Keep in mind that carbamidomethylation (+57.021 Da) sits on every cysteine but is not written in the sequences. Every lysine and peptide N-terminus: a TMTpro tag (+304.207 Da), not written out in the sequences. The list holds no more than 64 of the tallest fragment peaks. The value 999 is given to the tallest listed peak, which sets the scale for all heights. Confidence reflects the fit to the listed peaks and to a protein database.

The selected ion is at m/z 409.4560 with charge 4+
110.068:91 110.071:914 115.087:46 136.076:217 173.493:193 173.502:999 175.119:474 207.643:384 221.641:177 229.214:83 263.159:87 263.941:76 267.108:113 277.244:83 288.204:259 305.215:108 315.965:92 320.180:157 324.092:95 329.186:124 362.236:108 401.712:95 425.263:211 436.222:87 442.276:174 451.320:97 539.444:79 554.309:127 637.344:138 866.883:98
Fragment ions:
y1: 175.12
y2: 288.20
y3: 425.26
y4: 554.31
b1: 442.28
b1²⁺: 221.64
b3²⁺: 329.19
y5-CH4SO: 637.34
b2-H2O²⁺: 263.16
b3-H2O²⁺: 320.18
b4-H2O²⁺: 401.71
internal-EH: 267.11
immonium H: 110.07
immonium Y: 136.08
tag ion: 305.22
Matches: {"HTNYNM[Oxidation]EHIR": "very strong"}
Chemical formula: C63[13C]7H108N20[15N]2O21S
Theoretical neutral mass: 1633.7956 Da
Matched intensity: 56%
Bond coverage: 6 of 9
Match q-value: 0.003
Species: Mus musculus
Neutral mass: 1633.795 Da
Order taken from the database: T2-N3, Y4-M6

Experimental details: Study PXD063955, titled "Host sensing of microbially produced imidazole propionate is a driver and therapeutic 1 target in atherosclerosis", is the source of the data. The sample was taken from Mus musculus. Cells lysed in 2% SDS/TCEP buffer with protease and phosphatase inhibitors, boiled, clarified; protein digested and analysed by LC-MS/MS on an Orbitrap Fusion, likely isobaric-labelled multiplexes with peptide fractions. The proteins had been digested by trypsin. Acquisition: HCD on Orbitrap Fusion.